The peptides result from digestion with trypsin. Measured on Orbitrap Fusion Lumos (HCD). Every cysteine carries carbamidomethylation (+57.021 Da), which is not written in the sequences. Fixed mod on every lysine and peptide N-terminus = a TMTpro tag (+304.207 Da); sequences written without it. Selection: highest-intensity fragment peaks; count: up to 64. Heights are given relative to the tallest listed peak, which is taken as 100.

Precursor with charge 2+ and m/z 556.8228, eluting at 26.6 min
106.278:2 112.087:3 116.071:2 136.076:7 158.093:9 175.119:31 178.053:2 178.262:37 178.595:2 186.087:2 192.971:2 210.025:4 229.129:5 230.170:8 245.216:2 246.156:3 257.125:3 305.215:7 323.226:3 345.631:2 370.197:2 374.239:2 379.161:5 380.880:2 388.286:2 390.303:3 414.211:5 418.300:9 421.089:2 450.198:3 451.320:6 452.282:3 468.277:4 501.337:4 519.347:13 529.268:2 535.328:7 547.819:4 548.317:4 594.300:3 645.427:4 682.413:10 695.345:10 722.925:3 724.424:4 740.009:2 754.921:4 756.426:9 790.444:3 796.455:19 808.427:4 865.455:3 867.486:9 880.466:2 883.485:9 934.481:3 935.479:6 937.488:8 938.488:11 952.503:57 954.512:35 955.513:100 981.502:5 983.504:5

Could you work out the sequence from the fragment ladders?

Charge 2+ and m/z 556.8228 put the neutral mass of the precursor at 1111.631 Da.

Here is the y series, read from the C-terminus and starting from water plus a proton (19.018):
y1 175.119: +156.101 = R
y2 246.156: +71.037 = A
y(n) 594.300: +348.144 = a stretch that the mass alone does not identify
y(n) 695.345: +101.045 = T
The gap from the last y ion to the whole peptide (MH+) is 417.29, which corresponds to L/I with the terminal +304.21

b ladder, starting at 1.007 for a proton, read from the N-terminus:
b1 418.300: +417.293 = L/I with the terminal +304.21
b2 519.347: +101.047 = T
b3 682.413: +163.066 = Y
b4 796.455: +114.042 = N
b5 867.486: +71.031 = A
Gap from the last b ion to MH+ - H2O: 227.14 = maybe A + R, or L/I + N, or Q + V; order not shown

The peptide in the match is LTYNAAR, at 1111.631 Da by calculation. The mass differences alone cannot distinguish L from I.

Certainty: 99%
Marked peaks:
112.087	imm R-17
136.076	imm Y
158.093	y1-17
175.119	y1
229.129	y2-17
246.156	y2
257.125	internal NAA
305.215	whole tag
379.161	internal TYN
390.303	a1
414.211	y4-17
418.300	b1
450.198	internal TYNA
501.337	b2-18
519.347	b2
547.819	p-18^2
548.317	p-17^2
594.300	y5
682.413	b3
695.345	y6
796.455	b4
867.486	b5